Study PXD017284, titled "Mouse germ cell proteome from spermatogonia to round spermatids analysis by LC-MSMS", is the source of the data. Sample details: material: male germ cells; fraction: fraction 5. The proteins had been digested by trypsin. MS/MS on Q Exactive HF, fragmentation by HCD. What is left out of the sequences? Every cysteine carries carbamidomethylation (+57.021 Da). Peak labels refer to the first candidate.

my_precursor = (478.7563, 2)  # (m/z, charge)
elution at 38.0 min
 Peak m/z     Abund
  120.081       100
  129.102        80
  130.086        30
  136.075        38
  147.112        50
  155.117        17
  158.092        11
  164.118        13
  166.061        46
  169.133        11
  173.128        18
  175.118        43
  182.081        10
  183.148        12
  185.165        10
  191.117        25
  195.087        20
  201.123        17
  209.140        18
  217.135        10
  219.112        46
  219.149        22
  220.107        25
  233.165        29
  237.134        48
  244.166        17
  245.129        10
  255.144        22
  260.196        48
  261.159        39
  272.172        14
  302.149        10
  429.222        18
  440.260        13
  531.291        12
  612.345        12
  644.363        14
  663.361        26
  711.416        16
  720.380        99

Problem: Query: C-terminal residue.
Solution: Arginine, written R.

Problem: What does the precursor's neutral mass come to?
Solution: 955.498 Da, from (m/z − 1.00728) × 2.

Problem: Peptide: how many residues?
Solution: It contains 8 residues.

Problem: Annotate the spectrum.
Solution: 175.118 (y1 +R), 272.172 (y2 +P), 663.361 (y5 +PFF), 720.380 (y6 +G), 429.222 (y7++ +H), 237.134 (b2 +VH), 158.092 (y1-NH3), 255.144 (y2-NH3), 209.140 (a2), 302.149 (int. GPF), 120.081 (Imm-F)

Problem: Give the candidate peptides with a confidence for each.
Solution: VHGPFFPR (99%)

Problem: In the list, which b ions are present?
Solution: b2.

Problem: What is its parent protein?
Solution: Testicular spindle-associated protein SHCBP1L (Shcbp1l, Q3TTP0), residues 346 to 353.

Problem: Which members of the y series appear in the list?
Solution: y1, y2, y5, y6 and y7.

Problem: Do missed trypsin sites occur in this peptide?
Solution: The peptide contains none.